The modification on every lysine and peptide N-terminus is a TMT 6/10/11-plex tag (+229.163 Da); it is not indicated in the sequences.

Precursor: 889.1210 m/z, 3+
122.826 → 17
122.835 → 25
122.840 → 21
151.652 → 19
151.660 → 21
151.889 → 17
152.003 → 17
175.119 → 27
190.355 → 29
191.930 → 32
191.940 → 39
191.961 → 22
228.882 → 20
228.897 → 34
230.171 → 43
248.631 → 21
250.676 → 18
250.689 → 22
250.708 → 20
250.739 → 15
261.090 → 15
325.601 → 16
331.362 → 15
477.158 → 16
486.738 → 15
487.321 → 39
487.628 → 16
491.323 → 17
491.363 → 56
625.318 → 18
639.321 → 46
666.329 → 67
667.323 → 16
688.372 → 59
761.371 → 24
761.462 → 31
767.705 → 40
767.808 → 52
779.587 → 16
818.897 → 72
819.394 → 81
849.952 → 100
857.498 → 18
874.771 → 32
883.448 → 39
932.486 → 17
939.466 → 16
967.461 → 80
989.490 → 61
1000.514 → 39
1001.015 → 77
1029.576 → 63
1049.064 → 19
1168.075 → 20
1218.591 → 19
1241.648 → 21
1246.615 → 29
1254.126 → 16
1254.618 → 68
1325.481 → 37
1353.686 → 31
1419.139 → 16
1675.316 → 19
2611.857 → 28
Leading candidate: TGYDATEPGRFPDLIDNQSALR (probable, 90%)
Modified residues: only the fixed ones
Calculated monoisotopic mass: 2664.3346 Da
Mass error: +2.4 ppm
Matched intensity: 45%
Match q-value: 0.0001
Organism: Lacticaseibacillus rhamnosus
Identified fragments: 849.95 is y15^2+, 819.39 is b13^2+ 13C, 967.46 is b7, 1001.02 is y18^2+ 13C, 818.90 is b13^2+, 666.33 is b4, 1029.58 is y9, 989.49 is b16^2+, 688.37 is y6, 639.32 is b10^2+, 230.17 is cleaved tag, 883.45 is precursor-NH3^3+, 1000.51 is y18^2+, 175.12 is y1, 761.37 is b12^2+, 1241.65 is y11, 1168.08 is y21^2+, 939.47 is a7

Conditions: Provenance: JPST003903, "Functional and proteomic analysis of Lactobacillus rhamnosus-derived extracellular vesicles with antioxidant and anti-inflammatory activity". The specimen is from Lacticaseibacillus rhamnosus. The peptides come from proteins digested with trypsin. Fragmentation technique: HCD.